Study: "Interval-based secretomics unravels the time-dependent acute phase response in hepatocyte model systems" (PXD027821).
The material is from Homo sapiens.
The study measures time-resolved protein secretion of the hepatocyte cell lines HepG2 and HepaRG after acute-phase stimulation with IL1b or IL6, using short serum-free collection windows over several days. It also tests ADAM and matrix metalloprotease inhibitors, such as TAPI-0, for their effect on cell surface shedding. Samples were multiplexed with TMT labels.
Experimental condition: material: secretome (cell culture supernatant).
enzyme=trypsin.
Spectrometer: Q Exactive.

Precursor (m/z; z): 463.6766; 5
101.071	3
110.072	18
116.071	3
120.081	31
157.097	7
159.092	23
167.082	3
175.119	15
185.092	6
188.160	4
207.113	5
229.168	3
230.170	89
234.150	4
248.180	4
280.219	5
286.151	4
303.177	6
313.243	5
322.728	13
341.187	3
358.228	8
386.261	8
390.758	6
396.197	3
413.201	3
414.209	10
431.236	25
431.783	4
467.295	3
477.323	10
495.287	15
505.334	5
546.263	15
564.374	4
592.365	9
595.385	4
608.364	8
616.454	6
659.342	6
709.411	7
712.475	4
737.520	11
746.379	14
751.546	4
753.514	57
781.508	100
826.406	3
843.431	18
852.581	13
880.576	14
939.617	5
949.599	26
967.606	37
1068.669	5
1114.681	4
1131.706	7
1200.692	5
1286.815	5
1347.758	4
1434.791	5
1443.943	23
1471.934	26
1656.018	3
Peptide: [+229.1629]-K[+229.1629]GHVSFK[+229.1629]PSLDQQR, 99%
Modified residues: a TMT 6/10/11-plex tag on the N-terminus, a TMT 6/10/11-plex tag on K1 and a TMT 6/10/11-plex tag on K7; Elemental formula: C95[13C]12H175N26[15N]3O27; Precursor mass error: -2.6 ppm; Share of listed intensity explained: 79%; Cleavages seen: 12 of 13; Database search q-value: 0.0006
Peak labels: [(781.508, "b3"), (230.170, "intact tag"), (753.514, "a3"), (967.606, "b5"), (120.081, "imm. F"), (949.599, "b5-H2O"), (1471.934, "b7"), (431.236, "y3"), (1443.943, "a7"), (843.431, "y7"), (110.072, "imm. H"), (546.263, "y4"), (175.119, "y1"), (746.379, "y6"), (880.576, "b4"), (852.581, "a4"), (322.728, "b2++"), (414.209, "y3-NH3"), (592.365, "int. SFK[+229.1629]"), (157.097, "int. PS-CO"), (303.177, "y2"), (616.454, "a2"), (659.342, "y5"), (185.092, "int. PS"), (505.334, "int. FK[+229.1629]"), (939.617, "a5"), (1200.692, "y8"), (1434.791, "y10"), (286.151, "y2-NH3"), (1114.681, "b6"), (1347.758, "y9"), (431.783, "b4-H2O++"), (1656.018, "b9"), (413.201, "int. PSLD"), (167.082, "int. PS-H2O"), (101.071, "imm. Q"), (826.406, "y7-NH3")]